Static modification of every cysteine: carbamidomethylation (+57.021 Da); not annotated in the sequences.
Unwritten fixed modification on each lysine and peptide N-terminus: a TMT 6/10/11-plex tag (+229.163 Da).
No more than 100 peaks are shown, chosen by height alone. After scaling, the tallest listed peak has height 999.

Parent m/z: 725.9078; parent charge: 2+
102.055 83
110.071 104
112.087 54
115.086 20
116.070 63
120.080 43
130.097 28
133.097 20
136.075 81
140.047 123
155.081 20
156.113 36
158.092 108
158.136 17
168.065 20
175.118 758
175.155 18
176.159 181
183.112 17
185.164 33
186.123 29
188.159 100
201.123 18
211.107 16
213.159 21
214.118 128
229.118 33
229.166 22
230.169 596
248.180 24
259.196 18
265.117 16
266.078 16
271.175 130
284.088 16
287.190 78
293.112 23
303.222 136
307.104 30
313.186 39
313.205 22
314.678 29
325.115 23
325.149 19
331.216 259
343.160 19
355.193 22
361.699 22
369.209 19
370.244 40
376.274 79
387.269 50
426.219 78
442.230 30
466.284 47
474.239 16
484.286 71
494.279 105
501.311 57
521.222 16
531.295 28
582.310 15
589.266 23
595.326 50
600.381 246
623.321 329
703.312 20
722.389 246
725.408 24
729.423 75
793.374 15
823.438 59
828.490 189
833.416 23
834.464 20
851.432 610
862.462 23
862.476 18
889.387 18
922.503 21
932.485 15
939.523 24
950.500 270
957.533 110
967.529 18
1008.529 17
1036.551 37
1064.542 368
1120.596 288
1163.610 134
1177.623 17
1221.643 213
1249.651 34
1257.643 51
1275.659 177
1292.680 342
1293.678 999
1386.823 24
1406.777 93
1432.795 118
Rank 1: TYEVEVNVLR 99%
Mods: only the fixed ones | Elemental formula: C62[13C]4H108N15[15N]O20 | Precursor mass error: -1.4 ppm | Bonds covered: 9 of 9 | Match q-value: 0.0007 | From protein: Uncharacterized protein (NEMVEDRAFT_v1g211581, A7SFR8) | Residues: 121-130 | Taxon: Nematostella vectensis | Order not shown by the fragments: none
Annotated peaks:
| m/z | ion |
|---|---|
| 102.06 | imm. E |
| 112.09 | imm. R-NH3 |
| 136.08 | imm. Y |
| 158.09 | y1-NH3 |
| 175.12 | y1 |
| 185.16 | int VL-CO |
| 186.12 | int VN-CO |
| 201.12 | int EV-CO |
| 211.11 | int EV-H2O |
| 213.16 | int VL |
| 214.12 | int VN |
| 229.12 | int EV |
| 230.17 | intact tag |
| 265.12 | int YE-CO |
| 271.18 | y2-NH3 |
| 293.11 | int YE |
| 303.22 | a1 |
| 313.19 | int VNV |
| 325.15 | int EVN-H2O |
| 331.22 | b1 |
| 343.16 | int EVN |
| 370.24 | y3-NH3 |
| 387.27 | y3 |
| 442.23 | int VEVN |
| 466.28 | a2 |
| 484.29 | y4-NH3 |
| 494.28 | b2 |
| 501.31 | y4 |
| 521.22 | int YEVE |
| 595.33 | a3 |
| 600.38 | y5 |
| 623.32 | b3 |
| 722.39 | b4 |
| 729.42 | y6 |
| 823.44 | a5 |
| 828.49 | y7 |
| 833.42 | b5-H2O |
| 851.43 | b5 |
| 922.50 | a6 |
| 932.49 | b6-H2O |
| 939.52 | y8-H2O |
| 950.50 | b6 |
| 957.53 | y8 |
| 1036.55 | a7 |
| 1064.54 | b7 |
| 1120.60 | y9 |
| 1163.61 | b8 |

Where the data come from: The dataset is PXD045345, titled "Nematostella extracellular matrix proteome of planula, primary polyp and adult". Sample organism: Nematostella vectensis. Recorded for this sample: material: decellularized mesoglea (extracellular matrix). Proteolysis was carried out with trypsin. The peptides were measured on Q Exactive.